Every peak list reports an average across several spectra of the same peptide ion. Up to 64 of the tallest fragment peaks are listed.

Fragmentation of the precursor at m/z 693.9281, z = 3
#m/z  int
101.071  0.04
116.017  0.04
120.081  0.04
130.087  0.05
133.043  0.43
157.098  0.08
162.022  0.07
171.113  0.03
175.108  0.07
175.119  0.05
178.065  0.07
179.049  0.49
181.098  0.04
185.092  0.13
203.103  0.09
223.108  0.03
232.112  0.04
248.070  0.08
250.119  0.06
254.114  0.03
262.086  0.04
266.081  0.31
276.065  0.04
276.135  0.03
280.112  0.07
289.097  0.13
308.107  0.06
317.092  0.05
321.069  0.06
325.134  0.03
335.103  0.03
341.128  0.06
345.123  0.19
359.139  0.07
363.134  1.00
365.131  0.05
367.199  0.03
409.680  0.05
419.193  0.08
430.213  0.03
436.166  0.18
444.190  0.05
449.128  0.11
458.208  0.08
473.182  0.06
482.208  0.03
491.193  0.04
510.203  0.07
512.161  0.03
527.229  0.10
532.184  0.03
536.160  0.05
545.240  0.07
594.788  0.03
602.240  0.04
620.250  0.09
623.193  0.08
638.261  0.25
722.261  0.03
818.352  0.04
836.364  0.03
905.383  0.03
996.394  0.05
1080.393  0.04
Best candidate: TTC[Carbamidomethyl]FQPTC[Carbamidomethyl]VSSC[Carbamidomethyl]C[Carbamidomethyl]QPSC[Carbamidomethyl] (very strong)
Matched intensity: 77% | Order not fixed by the main ion series: P6-T7, V9-C13, Q14-P15
Peak annotations: 101.071 imm. Q | 120.081 imm. F | 133.043 imm. C(cam) | 175.108 a(2) | 179.049 y(1) | 185.092 b(2)-H2O | 203.103 b(2) | 248.070 y(2)-H2O | 262.086 int(TC[Carbamidomethyl]) | 266.081 y(2) | 276.135 int(FQ) | 280.112 int(C[Carbamidomethyl]F-CO) | 289.097 int(C[Carbamidomethyl]Q) | 308.107 int(C[Carbamidomethyl]F) | 317.092 int(SSC[Carbamidomethyl]-H2O) | 321.069 int(C[Carbamidomethyl]C[Carbamidomethyl]) | 335.103 int(SSC[Carbamidomethyl]) | 341.128 int(PTC[Carbamidomethyl]-H2O) | 345.123 b(3)-H2O | 359.139 int(PTC[Carbamidomethyl]) | 363.134 b(3) | 436.166 int(C[Carbamidomethyl]FQ) | 449.128 int(C[Carbamidomethyl]C[Carbamidomethyl]Q) | 458.208 int(PTC[Carbamidomethyl]V) | 473.182 y(4)-H2O | 482.208 a(4) | 491.193 y(4) | 510.203 b(4) | 536.160 int(SC[Carbamidomethyl]C[Carbamidomethyl]Q) | 545.240 int(PTC[Carbamidomethyl]VS) | 620.250 b(5)-H2O | 638.261 b(5) | 818.352 b(7)-H2O | 836.364 b(7) | 996.394 b(8)

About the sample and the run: The biological material was derived from Homo sapiens. MS/MS fragmentation: HCD.